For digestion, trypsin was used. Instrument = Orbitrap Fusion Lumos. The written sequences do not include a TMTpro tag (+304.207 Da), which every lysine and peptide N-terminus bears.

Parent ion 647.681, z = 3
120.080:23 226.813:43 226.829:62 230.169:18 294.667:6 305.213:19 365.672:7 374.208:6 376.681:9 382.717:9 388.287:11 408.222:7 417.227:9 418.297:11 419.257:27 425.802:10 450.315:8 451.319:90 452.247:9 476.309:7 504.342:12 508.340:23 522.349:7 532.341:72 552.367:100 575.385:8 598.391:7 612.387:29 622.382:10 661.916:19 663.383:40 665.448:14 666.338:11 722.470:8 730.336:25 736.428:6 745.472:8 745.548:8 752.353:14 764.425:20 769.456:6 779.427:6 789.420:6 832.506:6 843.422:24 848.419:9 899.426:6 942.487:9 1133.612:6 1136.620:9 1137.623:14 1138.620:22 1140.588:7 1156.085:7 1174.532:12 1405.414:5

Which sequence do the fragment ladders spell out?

Since the precursor at m/z 647.681 has charge 3+, its neutral mass is 1940.021 Da.

Starting from water plus a proton (19.018), the y series reads from the C-terminus:
y1 451.319: +432.301 = K(+304.21)
y2 508.340: +57.021 = G
y3 622.382: +114.042 = N
y4 769.456: +147.074 = F
Between the last y ion and the whole peptide (MH+): 1171.57 = an unread stretch

We read the b series from the N-terminus, starting from a proton (1.007):
b1 452.247: +451.240 = M(+15.99) with the terminal +304.21
b3 730.336: +278.089 = perhaps D + Y, or F + M, or M + M(+15.99) (order unknown)
b4 843.422: +113.086 = L/I
b5 942.487: +99.065 = V

b 942.487 plus y 769.456 differs from the neutral mass plus two protons by 230.09 = perhaps E + T, or M + V (order unknown)

Sequence with mass gaps: M[Oxidation]{278.089}LV{230.09}FNGK. L stands for leucine or isoleucine, which have the same mass.

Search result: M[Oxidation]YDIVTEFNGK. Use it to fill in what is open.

Gap 278.089 -> YD (278.090)
Gap 230.09 -> TE (230.090)
The whole peptide comes to 1940.021 Da, against 1940.021 measured.

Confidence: secure, 99%
Identified fragments:
- immonium F, 120.080
- whole tag, 305.213
- y1, 451.319
- b1, 452.247
- y2, 508.340
- y3, 622.382
- b3-CH4SO, 666.338
- b3, 730.336
- y4, 769.456
- b4-CH4SO, 779.427
- b4, 843.422
- b5, 942.487